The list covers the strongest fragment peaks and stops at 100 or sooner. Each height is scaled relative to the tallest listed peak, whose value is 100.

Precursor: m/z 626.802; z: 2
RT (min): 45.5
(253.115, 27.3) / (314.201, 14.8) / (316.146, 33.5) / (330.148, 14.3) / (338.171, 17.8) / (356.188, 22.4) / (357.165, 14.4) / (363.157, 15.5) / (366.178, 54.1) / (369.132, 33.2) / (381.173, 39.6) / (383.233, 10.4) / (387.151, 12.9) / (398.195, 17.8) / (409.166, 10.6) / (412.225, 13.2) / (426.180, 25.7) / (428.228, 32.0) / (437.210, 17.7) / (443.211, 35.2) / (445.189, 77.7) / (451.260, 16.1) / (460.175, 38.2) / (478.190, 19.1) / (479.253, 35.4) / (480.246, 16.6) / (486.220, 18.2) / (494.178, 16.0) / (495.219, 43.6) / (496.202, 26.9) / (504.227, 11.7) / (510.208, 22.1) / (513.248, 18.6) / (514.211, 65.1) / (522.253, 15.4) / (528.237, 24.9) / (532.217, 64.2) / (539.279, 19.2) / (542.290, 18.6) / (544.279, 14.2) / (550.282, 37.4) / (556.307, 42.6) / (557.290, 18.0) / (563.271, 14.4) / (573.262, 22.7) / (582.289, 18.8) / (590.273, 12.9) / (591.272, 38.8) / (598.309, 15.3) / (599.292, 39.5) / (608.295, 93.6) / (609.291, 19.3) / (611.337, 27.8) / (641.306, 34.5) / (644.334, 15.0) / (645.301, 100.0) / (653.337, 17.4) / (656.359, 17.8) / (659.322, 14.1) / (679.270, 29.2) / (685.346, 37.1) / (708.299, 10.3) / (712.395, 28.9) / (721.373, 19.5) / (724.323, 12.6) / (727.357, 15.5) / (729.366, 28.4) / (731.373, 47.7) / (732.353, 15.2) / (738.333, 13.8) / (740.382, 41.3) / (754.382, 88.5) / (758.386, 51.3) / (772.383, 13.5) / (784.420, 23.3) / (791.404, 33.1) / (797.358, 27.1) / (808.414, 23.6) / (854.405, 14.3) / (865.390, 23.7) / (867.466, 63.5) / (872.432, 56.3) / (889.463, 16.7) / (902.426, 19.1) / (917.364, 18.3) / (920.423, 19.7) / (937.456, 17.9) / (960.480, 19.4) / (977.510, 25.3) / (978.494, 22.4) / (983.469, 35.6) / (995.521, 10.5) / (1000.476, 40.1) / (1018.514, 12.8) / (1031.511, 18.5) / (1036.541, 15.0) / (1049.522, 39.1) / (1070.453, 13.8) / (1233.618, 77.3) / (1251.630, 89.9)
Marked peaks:
253.115 → y2
381.173 → y3
495.219 → y4
608.295 → y5
721.373 → y6
808.414 → y7
937.456 → y8
1036.541 → y9
316.146 → b3
445.189 → b4
532.217 → b5
645.301 → b6
758.386 → b7
872.432 → b8
1000.476 → b9
363.157 → y3-H2O
478.190 → y4-NH3
591.272 → y5-NH3
920.423 → y8-NH3
1018.514 → y9-H2O
514.211 → b5-H2O
740.382 → b7-H2O
854.405 → b8-H2O
983.469 → b9-NH3
504.227 → a5
314.201 → SIL internal
356.188 → LNQ internal
609.291 → y5 isotope
Peptide call: SEVESILNQSF
Assignment confidence: 0.99
Lower-ranked matches: n/a
Theoretical neutral mass: 1251.5983 Da | Bond coverage: 8 of 10 | Organism: Homo sapiens | Precursor neutral mass: 1251.589 Da | Order not fixed by the main ion series: S1-E2, S10-F11

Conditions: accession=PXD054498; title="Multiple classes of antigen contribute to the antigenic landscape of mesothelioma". Organism of origin: Homo sapiens. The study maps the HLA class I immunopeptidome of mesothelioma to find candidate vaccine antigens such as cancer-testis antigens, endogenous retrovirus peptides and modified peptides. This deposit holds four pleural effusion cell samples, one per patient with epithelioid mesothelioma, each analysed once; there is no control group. The peptides were not produced by a protease digestion step. Instrument used: Bruker Daltonics timsTOF series.